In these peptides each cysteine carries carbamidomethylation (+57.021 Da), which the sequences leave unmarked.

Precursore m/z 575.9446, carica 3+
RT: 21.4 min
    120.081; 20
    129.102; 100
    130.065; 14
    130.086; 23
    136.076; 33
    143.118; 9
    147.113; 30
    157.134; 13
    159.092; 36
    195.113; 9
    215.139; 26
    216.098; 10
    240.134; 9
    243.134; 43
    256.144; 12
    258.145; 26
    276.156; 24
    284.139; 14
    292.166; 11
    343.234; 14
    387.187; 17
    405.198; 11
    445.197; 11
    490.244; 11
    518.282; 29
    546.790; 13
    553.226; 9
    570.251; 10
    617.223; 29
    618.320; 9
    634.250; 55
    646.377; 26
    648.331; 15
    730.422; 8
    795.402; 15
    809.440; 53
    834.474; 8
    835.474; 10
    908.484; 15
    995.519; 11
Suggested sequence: KM[Oxidation]EDNPWYKIEEK [confident]
Mods: oxidation on M2; Formula: C77H116N18O25S; Calculated monoisotopic mass: 1724.8080 Da; Mass error: +2.3 ppm; Bond coverage: 8 of 12; Source protein: 4-hydroxy-3-methylbut-2-enyl diphosphate reductase (ispH, A3DDC0); Organism: Acetivibrio thermocellus; Precursor neutral mass: 1724.812 Da; Residues the ladder does not order: K1-N5
Assignments: 129.102 -> y1-H2O+, 130.086 -> y1-NH3+, 136.076 -> imm(Y), 147.113 -> y1+, 159.092 -> imm(W), 215.139 -> int IE-CO, 243.134 -> int IE, 256.144 -> int PW-CO, 258.145 -> y2-H2O+, 276.156 -> y2+, 284.139 -> int PW, 292.166 -> int YK, 387.187 -> y3-H2O+, 405.198 -> y3+, 518.282 -> y4+, 546.790 -> y8++, 570.251 -> b5-CH4SO+, 617.223 -> b5-NH3+, 634.250 -> b5+, 646.377 -> y5+, 809.440 -> y6+, 995.519 -> y7+

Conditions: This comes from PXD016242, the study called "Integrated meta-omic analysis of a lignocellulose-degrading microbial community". The protease here was trypsin. MS2 spectra: HCD, acquired on Q Exactive.